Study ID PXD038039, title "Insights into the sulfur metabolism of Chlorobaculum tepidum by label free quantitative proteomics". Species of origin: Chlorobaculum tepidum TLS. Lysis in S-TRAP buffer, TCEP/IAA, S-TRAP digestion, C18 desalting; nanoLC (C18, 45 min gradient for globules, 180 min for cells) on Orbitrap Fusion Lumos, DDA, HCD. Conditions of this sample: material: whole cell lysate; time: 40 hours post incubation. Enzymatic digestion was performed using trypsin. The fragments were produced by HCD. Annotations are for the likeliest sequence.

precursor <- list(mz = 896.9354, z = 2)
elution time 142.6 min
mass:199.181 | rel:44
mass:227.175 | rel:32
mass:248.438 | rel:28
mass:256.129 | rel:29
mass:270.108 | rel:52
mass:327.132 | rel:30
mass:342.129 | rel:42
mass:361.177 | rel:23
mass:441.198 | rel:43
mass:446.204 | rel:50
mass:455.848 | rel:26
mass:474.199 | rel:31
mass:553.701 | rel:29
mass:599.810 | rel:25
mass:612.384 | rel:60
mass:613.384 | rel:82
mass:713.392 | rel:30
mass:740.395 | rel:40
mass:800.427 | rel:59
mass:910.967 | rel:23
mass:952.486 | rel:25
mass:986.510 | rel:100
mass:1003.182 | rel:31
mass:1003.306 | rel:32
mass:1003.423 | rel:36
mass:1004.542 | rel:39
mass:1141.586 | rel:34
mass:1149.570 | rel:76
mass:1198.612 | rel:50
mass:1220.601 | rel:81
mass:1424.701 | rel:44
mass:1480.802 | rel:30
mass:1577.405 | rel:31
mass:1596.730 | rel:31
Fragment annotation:
mz,ion
713.392,y7
800.427,y8
986.510,y9
1149.570,y10
1220.601,y11
1424.701,y13
1596.730,y15
270.108,int. PGD
327.132,int. PGDG
474.199,int. PGDGF
Rank 1: VPGDGFAYWSLGEAAPR
Confidence: probable
Chemical formula: C83H117N21O24; Mass error: -1.0 ppm; Protein: Biopolymer transporter ExbD (CT1584, Q8KC42); Position in protein: 78-94; Taxon: Chlorobaculum tepidum